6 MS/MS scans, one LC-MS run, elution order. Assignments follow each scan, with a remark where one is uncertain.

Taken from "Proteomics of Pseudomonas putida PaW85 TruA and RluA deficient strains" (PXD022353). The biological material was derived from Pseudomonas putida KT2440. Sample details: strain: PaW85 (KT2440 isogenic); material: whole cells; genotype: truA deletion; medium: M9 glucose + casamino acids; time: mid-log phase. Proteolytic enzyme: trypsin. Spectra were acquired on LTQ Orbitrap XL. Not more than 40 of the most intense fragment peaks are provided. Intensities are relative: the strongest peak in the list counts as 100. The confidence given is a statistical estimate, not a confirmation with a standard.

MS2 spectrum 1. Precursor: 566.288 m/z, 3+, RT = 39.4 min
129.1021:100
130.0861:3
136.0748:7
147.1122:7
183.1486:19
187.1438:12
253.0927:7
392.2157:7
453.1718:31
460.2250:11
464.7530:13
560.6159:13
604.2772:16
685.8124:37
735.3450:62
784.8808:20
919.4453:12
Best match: KVVYTEN(deam)AARGDTSGK (favoured)
Peak labels: 129.1021: y1-H2O, 130.0861: y1-NH3, 136.0748: Y immonium, 147.1122: y1, 392.2157: y4, 560.6159: precursor-NH3+++, 604.2772: y12++, 685.8124: y13++, 735.3450: y14++, 784.8808: y15++

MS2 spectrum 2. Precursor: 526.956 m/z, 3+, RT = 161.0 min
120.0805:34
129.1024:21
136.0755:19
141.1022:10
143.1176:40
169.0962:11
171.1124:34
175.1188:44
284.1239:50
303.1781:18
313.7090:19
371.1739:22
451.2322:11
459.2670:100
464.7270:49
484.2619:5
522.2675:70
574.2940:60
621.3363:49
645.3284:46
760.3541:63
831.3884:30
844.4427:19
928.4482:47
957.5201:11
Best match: KLSLTDEGLVAFER as its M+1 isotope (probable)
Peak labels: 120.0805: F immonium, 175.1188: y1, 451.2322: y3, 522.2675: y4, 621.3363: y5, 844.4427: b8, 957.5201: b9

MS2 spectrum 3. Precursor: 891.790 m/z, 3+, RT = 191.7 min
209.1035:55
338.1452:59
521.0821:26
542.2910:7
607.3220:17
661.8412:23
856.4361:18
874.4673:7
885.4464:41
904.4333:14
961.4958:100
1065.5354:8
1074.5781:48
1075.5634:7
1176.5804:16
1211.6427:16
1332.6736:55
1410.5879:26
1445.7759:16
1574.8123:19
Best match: KAINDGQVMFIDQHLSETVEQLR as its M+2 isotope (probable)
Peak labels: 542.2910: b5, 661.8412: y11-NH3++, 874.4673: y7, 885.4464: precursor-NH3+++, 961.4958: y8, 1065.5354: y18++, 1074.5781: y9, 1211.6427: y10, 1332.6736: b12

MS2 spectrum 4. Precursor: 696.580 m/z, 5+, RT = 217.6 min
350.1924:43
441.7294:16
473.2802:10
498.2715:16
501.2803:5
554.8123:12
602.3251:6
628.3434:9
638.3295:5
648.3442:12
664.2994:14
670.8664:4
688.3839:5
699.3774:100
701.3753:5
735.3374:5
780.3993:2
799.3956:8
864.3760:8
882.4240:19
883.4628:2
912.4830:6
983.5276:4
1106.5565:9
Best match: LGMVKTDHILFIASGAFHLSKPSDLVPELQGR as its M+2 isotope (probable)
Peak labels: 350.1924: y6++, 441.7294: b8++, 473.2802: y4, 498.2715: b9++, 554.8123: b10++, 602.3251: y5, 628.3434: b11++, 699.3774: y6, 983.5276: y27+++

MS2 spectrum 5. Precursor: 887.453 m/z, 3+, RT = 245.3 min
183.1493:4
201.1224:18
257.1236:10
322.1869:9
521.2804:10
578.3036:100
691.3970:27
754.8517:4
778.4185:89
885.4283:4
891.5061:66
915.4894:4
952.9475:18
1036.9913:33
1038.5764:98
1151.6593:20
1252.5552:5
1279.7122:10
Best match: DINKYSNNTMAQQLFLSLGAQFR as its M+1 isotope (probable)
Peak labels: 201.1224: a2, 257.1236: internal-QQ, 322.1869: y2, 521.2804: y4, 578.3036: y5, 691.3970: y6, 754.8517: b13++, 778.4185: y7, 891.5061: y8, 1038.5764: y9, 1151.6593: y10, 1252.5552: b11, 1279.7122: y11

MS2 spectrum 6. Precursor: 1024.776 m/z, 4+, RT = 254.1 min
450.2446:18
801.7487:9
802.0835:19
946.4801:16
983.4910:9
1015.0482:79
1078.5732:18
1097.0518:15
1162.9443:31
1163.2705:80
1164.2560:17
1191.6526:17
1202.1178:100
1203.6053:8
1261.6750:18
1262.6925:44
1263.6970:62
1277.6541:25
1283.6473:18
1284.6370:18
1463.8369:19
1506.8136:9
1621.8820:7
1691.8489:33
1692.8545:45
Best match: YTTNQPIAIHEFLYPLVQGYDSVALKADVELGGTDQK as its M+2 isotope (uncertain); else YTSQQPIAIHEFLYPLVQGYDSVALKADVELGGTDQK as its M+2 isotope (outside chance)
More than one peptide fits the precursor and some of the fragments.
Peak labels, taking the likeliest candidate: 801.7487: y23+++, 802.0835: y23+++ isotope, 946.4801: y9, 983.4910: y19++, 1097.0518: y21++, 1162.9443: y32+++, 1163.2705: y32+++ isotope, 1202.1178: y23++, 1283.6473: y24++, 1691.8489: b14, 1692.8545: b14 isotope